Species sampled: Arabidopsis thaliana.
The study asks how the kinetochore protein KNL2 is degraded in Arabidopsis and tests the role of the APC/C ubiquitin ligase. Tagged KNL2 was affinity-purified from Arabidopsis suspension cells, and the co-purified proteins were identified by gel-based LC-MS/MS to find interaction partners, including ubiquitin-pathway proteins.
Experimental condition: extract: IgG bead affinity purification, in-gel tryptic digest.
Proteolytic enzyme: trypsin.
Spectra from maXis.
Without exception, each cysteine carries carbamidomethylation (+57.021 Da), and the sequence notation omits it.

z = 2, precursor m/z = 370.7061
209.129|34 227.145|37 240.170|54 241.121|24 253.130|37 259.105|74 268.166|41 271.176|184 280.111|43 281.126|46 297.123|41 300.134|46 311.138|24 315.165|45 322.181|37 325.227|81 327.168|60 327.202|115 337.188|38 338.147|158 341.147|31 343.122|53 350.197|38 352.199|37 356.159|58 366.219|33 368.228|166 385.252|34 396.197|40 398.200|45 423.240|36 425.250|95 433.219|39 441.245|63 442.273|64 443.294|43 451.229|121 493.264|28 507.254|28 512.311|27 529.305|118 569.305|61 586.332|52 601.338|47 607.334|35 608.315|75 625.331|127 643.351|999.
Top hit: PGGSGPIR
Confidence: almost certain
Theoretical neutral mass: 739.3977 Da
Bond coverage: 5 of 7
Termini: one end was not made by the enzyme
Order not fixed by the main ion series: P6-R8
Assignments: 643.351 y7; 271.176 y2-NH3; 368.228 y3-NH3; 338.147 b5-H2O; 625.331 y7-H2O; 529.305 y5; 425.250 y4-NH3; 259.105 int(GGSG); 442.273 y4; 569.305 y6-NH3; 356.159 b5; 586.332 y6; 281.126 b4-H2O; 268.166 int(GPI); 322.181 y7(2+); 385.252 y3